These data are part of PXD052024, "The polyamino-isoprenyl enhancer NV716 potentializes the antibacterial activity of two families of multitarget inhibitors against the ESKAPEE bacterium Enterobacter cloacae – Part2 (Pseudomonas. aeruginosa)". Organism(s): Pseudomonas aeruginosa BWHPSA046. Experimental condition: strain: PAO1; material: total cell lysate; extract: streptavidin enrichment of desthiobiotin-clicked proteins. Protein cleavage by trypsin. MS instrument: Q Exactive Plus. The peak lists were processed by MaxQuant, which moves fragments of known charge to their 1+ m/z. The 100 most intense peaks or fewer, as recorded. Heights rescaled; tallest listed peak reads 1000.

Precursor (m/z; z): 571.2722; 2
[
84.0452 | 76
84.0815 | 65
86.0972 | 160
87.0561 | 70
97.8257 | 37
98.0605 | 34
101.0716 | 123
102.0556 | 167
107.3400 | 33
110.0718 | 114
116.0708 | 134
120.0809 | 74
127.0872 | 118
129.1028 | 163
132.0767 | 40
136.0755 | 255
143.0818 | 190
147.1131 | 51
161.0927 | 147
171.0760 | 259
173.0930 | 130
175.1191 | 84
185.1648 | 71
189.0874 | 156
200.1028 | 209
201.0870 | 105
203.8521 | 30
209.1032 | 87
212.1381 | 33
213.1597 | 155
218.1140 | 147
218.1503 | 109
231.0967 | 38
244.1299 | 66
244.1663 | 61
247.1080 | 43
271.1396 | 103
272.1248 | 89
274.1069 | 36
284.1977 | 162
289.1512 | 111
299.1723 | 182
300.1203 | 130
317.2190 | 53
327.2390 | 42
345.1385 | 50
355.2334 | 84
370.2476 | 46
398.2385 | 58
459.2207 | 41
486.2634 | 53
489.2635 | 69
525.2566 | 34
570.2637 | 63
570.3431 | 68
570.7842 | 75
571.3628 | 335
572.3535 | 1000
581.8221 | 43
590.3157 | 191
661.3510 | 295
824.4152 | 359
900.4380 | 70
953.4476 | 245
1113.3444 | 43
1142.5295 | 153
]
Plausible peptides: {"STEYATD[Carbamidomethyl]VAK": 0.90}
Modifications: carbamidomethylation on D7; Molecular formula: C48H76N12O20; Share of listed intensity explained: 32%; Bonds covered: 8 of 9; Precursor neutral mass: 1140.530 Da; Order not fixed by the main ion series: S1-T2
Peak annotations: 147.11 -> y1; 218.15 -> y2; 317.22 -> y3; 489.26 -> y4; 590.32 -> y5; 661.35 -> y6; 824.42 -> y7; 189.09 -> b2; 129.10 -> y1-18; 171.08 -> b2-18; 300.12 -> b3-18; 161.09 -> a2; 345.14 -> internal ATD[Carbamidomethyl]; 84.05 -> Imm-E-18; 84.08 -> Imm-K-17; 102.06 -> Imm-E; 136.08 -> Imm-Y